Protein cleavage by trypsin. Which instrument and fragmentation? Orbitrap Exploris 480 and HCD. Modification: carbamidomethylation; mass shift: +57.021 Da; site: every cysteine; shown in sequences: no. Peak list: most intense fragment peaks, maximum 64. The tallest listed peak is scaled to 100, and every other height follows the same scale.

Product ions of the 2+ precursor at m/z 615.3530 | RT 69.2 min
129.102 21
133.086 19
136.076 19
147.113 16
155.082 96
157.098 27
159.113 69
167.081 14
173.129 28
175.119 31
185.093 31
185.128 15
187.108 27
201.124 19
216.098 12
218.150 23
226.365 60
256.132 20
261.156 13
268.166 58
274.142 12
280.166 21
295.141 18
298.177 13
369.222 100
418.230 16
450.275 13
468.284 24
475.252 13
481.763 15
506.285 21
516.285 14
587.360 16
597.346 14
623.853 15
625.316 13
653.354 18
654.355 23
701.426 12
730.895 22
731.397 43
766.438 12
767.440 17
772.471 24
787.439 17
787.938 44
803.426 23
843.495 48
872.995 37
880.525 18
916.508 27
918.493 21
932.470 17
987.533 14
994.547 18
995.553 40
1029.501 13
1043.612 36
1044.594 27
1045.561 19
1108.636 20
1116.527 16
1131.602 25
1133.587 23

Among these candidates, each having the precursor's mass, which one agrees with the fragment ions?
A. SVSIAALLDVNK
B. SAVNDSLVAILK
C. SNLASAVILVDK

It is A, SVSIAALLDVNK.

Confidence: 90%
Assignments:
ion	m/z
y1-H2O+	129.102
y1+	147.113
a2+	159.113
b2+	187.108
b3-H2O+	256.132
y2+	261.156
b3+	274.142
y4+	475.252
y6+	701.426
y8+	843.495
y10+	1043.612